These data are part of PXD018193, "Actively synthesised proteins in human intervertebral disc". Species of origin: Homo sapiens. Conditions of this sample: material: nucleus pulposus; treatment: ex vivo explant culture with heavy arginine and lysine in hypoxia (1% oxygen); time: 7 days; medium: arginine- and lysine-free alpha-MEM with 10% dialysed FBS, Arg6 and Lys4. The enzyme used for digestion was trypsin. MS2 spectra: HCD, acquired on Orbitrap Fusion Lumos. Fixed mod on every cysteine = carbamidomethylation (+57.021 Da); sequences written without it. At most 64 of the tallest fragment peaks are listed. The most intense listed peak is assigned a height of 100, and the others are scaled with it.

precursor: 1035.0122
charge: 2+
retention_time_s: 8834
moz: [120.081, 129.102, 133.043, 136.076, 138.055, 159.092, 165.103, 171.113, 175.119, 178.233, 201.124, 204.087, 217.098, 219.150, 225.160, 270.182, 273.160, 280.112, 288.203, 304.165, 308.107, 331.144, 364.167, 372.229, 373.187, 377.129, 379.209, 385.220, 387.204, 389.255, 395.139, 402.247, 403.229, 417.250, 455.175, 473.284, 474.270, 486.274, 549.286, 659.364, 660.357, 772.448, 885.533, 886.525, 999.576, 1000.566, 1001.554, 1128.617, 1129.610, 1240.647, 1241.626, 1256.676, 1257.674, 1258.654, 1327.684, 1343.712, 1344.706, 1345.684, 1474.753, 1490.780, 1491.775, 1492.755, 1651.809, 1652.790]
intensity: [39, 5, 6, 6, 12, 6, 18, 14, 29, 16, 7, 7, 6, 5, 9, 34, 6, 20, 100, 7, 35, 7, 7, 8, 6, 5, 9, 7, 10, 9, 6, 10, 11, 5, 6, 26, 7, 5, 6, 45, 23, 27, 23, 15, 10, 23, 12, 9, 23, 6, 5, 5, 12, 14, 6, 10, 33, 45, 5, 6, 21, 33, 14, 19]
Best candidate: LGVFCFSQ[Deamidated]EN[Deamidated]IIWANLR
Match probability: 98%
Could also be: none found
Calculated mass: 2068.0088 Da
Precursor error: +0.5 ppm
Matched intensity: 63%
Bonds covered: 15 of 16
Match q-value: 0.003
From protein: Cartilage oligomeric matrix protein (COMP, P49747)
Location: 722-738
Order taken from the database: L1-G2
Peak identities: imm F = 120.08, imm C(cam) = 133.04, imm W = 159.09, b2+ = 171.11, y1+ = 175.12, b3+ = 270.18, internal FC-CO = 280.11, y2+ = 288.20, internal GVF = 304.17, internal FC = 308.11, internal CFS-H2O = 377.13, y3-NH3+ = 385.22, a4+ = 389.26, internal CFS = 395.14, y3+ = 402.25, b4+ = 417.25, internal FCF = 455.18, y4+ = 473.28, y5+ = 659.36, y6+ = 772.45, y7+ = 885.53, y8+ = 1000.57, y9+ = 1129.61, y10-NH3+ = 1241.63, y10+ = 1258.65, y11+ = 1345.68, y12+ = 1492.76, y13+ = 1652.79